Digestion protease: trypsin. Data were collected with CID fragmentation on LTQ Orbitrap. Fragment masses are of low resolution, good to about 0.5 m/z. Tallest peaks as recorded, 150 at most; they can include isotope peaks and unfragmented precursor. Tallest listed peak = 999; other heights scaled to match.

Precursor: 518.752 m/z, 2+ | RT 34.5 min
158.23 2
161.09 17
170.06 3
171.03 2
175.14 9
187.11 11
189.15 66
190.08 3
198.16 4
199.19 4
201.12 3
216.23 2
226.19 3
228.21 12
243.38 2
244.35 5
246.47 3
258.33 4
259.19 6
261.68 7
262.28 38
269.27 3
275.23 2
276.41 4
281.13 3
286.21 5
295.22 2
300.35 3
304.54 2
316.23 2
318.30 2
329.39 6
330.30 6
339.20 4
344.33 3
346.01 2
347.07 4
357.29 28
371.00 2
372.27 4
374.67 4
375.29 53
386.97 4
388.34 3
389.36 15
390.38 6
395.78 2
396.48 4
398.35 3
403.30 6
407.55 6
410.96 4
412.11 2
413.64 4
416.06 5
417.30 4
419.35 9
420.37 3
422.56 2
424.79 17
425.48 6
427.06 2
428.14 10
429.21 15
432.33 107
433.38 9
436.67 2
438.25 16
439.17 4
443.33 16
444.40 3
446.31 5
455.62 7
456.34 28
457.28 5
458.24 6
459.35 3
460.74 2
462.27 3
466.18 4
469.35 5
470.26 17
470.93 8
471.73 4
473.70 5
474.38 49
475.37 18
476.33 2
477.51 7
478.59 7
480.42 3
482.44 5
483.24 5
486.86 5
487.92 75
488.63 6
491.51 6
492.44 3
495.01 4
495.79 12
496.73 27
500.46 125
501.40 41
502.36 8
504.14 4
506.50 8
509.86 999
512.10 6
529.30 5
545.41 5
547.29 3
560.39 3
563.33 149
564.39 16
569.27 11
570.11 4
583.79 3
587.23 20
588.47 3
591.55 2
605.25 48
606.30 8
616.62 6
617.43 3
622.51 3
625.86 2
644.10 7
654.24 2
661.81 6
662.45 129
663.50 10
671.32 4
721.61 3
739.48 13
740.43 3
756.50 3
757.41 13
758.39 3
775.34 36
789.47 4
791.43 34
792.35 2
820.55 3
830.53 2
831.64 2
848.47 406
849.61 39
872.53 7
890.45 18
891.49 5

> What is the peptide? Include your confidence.
STGEVMGLDK
Posterior probability: 99%
Close rivals: nothing close

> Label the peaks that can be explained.
y2 (262.28) | y4 (432.33) | y5 (563.33) | y6 (662.45) | y7 (791.43) | y8 (848.47) | b2 (189.15) | b5 (474.38) | b6 (605.25) | b8 (775.34) | b5-H2O (456.34) | p-H2O²⁺ (509.86) | y4 iso1 (433.38) | b5-H2O iso1 (457.28) | b5 iso1 (475.37) | y5 iso1 (564.39) | b6 iso1 (606.30) | y6 iso1 (663.50) | y7 iso1 (792.35) | y8 iso1 (849.61)

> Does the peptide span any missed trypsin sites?
Count: 0.

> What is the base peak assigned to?
m/z 509.86 is labelled p-H2O²⁺, which refers to the whole peptide after loss of water.